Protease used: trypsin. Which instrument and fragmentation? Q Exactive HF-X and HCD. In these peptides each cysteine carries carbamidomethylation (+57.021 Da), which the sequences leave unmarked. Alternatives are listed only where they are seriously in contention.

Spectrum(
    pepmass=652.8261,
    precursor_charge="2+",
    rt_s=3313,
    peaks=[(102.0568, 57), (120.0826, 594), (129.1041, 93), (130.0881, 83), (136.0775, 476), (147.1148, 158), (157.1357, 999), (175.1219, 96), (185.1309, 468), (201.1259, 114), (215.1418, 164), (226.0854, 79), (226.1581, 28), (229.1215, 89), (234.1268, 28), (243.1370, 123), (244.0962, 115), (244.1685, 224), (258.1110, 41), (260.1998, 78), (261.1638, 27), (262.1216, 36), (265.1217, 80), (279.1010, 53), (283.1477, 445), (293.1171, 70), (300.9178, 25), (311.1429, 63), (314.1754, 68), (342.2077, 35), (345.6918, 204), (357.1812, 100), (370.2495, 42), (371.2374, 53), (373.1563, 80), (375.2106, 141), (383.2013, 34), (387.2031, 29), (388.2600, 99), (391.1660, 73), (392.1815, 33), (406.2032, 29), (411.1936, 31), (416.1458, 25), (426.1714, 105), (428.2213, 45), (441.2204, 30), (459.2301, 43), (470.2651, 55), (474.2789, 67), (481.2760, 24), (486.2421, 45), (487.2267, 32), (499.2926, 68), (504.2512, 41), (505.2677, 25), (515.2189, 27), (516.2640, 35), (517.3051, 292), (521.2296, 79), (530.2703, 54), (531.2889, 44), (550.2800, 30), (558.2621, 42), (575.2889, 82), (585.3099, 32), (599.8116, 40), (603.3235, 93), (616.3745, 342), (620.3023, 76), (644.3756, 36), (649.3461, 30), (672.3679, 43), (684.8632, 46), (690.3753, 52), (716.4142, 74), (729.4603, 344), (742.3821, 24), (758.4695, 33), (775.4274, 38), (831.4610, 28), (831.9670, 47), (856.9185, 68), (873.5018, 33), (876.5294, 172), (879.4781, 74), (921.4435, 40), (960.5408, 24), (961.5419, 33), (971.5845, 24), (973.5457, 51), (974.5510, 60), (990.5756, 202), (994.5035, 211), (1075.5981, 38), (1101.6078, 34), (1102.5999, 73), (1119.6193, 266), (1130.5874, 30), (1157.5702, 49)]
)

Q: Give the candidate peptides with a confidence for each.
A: FYDYLEVMPK - 99%

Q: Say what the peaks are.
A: 102.0568 imm. E, 120.0826 imm. F, 129.1041 y_1-H2O, 130.0881 y_1-NH3, 136.0775 imm. Y, 147.1148 y_1, 226.1581 y_2-H2O, 244.1685 y_2, 283.1477 a_2, 311.1429 b_2, 342.2077 internal LEV, 375.2106 y_3, 406.2032 internal YLE, 426.1714 b_3, 474.2789 y_4, 521.2296 internal DYLE, 585.3099 y_5-H2O, 603.3235 y_5, 716.4142 y_6, 879.4781 y_7, 994.5035 y_8, 1157.5702 y_9

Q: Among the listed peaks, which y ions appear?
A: y1, y2, y3, y4, y5, y6, y7, y8 and y9.

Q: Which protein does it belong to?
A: DNA polymerase III PolC-type (polC, A0AAW8RE42, Carnobacterium divergens), residues 693 to 702; it is shared, with other genes numbering 1.

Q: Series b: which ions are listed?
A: b2 and b3.

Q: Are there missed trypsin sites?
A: No.